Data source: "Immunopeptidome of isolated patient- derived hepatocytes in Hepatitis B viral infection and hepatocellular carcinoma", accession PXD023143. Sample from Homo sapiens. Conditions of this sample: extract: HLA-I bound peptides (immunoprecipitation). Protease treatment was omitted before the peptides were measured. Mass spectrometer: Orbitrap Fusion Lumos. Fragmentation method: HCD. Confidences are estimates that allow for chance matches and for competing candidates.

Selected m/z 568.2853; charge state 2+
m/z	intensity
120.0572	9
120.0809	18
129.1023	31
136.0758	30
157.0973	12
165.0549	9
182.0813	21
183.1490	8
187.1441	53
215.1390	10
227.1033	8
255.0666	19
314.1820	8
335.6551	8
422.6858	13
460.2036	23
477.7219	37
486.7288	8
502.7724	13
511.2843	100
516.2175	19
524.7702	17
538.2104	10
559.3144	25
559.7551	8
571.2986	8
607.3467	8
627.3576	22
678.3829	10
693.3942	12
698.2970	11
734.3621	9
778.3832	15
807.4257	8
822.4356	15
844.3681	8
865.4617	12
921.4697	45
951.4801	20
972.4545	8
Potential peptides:
1. SPEELRLEY: 99%
Mods: none | Molecular formula: C50H78N12O18 | Calculated mass: 1134.5557 Da | Intensity explained: 17% | Bonds covered: 5 of 8 | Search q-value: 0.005 | Protein: Nucleoporin NUP42 (NUP42, O15504) | Location: 154-162 | Species: Homo sapiens | Measured neutral mass: 1134.556 Da | Residues the ladder does not order: L5-E8
Ions assigned: 182.0813 [y1], 693.3942 [y5], 822.4356 [y6], 951.4801 [y7], 524.7702 [y8++], 157.0973 [a2], 136.0758 [immonium Y]